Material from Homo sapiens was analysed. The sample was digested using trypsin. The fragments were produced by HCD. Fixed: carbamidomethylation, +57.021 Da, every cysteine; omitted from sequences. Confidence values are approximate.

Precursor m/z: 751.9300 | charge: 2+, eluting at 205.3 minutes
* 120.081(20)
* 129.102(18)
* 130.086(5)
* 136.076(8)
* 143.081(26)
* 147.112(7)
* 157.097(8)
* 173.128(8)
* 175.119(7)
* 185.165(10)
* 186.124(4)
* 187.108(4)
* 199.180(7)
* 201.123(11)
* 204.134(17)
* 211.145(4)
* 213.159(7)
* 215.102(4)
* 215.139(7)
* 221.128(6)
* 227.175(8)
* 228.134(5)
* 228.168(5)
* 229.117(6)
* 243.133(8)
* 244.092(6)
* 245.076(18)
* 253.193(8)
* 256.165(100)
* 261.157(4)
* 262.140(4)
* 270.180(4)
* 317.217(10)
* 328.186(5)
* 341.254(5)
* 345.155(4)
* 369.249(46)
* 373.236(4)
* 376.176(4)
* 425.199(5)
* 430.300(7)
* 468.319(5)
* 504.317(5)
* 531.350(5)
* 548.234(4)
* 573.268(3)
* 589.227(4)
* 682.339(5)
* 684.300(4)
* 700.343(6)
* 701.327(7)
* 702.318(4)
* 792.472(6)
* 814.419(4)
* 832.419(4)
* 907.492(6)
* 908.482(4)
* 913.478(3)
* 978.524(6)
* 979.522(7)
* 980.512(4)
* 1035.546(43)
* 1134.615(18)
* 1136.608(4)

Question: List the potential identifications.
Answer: [+43.0058]-VLLVGADNFTLLGK (0.99)

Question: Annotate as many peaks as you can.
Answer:
mz,ion
256.165,b2
369.249,b3
1035.546,y10
143.081,b1
120.081,imm(F)
129.102,y1-H2O
1134.615,y11
204.134,y2
317.217,y3
185.165,internal LV-CO
227.175,internal LL
157.097,internal VG
147.112,y1
215.139,internal TL
979.522,y9 13C
213.159,internal LV
430.300,y4
199.180,internal LL-CO
244.092,internal GAD
978.524,y9
907.492,y8
468.319,b4
341.254,a3
228.168,a2
531.350,y5
130.086,y1-NH3
228.134,internal VGA
187.108,y2-NH3
270.180,internal LVG
186.124,y2-H2O

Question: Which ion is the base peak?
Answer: That peak, m/z 256.165, is b2: the first 2 residues (VL), charge 1+.

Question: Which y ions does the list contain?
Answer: y1, y2, y3, y4, y5, y8, y9, y10 and y11.

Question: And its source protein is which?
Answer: Large ribosomal subunit protein bL21m (MRPL21, Q7Z2W9), residues 133 to 146.